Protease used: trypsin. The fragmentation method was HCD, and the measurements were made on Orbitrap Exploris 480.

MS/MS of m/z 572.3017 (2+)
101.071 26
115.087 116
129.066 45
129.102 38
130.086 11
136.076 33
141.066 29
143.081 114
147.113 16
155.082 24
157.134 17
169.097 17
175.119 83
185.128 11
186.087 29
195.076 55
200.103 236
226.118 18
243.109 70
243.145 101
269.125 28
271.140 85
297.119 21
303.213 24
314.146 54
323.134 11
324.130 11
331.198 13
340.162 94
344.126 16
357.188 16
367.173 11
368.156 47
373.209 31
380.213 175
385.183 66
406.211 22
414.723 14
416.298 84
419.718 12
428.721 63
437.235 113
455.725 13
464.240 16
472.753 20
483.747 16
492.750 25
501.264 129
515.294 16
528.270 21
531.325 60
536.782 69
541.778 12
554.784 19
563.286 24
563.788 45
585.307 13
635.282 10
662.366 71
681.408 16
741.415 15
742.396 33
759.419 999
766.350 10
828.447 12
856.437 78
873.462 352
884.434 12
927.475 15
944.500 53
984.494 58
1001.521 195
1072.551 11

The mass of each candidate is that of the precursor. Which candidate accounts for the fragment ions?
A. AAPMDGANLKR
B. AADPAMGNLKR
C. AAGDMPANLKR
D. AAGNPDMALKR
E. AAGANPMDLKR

E

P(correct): 99%
Matched peaks: 101.071 [AG-CO internal]; 115.087 [a2]; 129.066 [AG internal]; 143.081 [b2]; 175.119 [y1]; 186.087 [AN internal]; 200.103 [b3]; 243.109 [GAN internal]; 243.145 [a4]; 271.140 [b4]; 303.213 [y2]; 314.146 [AGAN internal]; 340.162 [GANP internal]; 344.126 [PMD internal]; 357.188 [a5]; 367.173 [b5-H2O]; 368.156 [b5-NH3]; 380.213 [y6²⁺]; 385.183 [b5]; 416.298 [y3]; 428.721 [y7-NH3²⁺]; 437.235 [y7²⁺]; 464.240 [y8-NH3²⁺]; 472.753 [y8²⁺]; 492.750 [y9-NH3²⁺]; 501.264 [y9²⁺]; 528.270 [y10-NH3²⁺]; 531.325 [y4]; 536.782 [y10²⁺]; 563.788 [precursor-NH3²⁺]; 585.307 [PMDLK internal]; 662.366 [y5]; 741.415 [y6-H2O]; 742.396 [y6-NH3]; 759.419 [y6]; 856.437 [y7-NH3]; 873.462 [y7]; 927.475 [y8-NH3]; 944.500 [y8]; 984.494 [y9-NH3]; 1001.521 [y9]; 1072.551 [y10]